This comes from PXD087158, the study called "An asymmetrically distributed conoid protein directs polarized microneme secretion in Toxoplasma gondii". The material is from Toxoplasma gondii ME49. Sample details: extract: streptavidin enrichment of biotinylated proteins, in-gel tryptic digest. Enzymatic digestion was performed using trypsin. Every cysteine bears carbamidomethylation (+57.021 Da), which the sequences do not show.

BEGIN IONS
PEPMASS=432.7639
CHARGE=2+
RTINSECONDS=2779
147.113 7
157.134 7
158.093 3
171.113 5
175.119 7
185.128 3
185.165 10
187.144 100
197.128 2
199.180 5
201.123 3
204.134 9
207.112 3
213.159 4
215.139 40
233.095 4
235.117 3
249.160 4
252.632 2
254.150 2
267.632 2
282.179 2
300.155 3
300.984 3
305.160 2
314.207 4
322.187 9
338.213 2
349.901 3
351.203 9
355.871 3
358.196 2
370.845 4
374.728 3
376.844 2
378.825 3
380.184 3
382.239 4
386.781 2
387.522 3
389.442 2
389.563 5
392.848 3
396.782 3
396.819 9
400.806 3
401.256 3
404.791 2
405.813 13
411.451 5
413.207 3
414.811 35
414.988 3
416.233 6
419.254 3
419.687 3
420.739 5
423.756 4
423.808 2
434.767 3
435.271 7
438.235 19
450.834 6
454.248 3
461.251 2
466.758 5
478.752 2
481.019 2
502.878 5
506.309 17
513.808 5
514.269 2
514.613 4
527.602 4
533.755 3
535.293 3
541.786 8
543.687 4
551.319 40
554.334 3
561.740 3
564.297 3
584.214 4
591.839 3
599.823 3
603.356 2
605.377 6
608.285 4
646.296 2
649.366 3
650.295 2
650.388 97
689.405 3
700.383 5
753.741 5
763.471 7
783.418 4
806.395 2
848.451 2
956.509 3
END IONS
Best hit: TLVLSFGK, probability 99%
Chemical formula: C41H69N9O11; Calculated mass: 863.5117 Da; Matched intensity: 50%; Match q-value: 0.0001; Organism: Toxoplasma gondii; Precursor neutral mass: 863.513 Da
Fragment matches:
a2	187.144
y6	650.388
y5	551.319
b2	215.139
y4	438.235
int. LV-28	185.165
y2	204.134
y3	351.203
y1	147.113
y7	763.471
b3	314.207
y7^2+	382.239
int. LV	213.159
prec-18^2+	423.756
int. LS	201.123
b2-18	197.128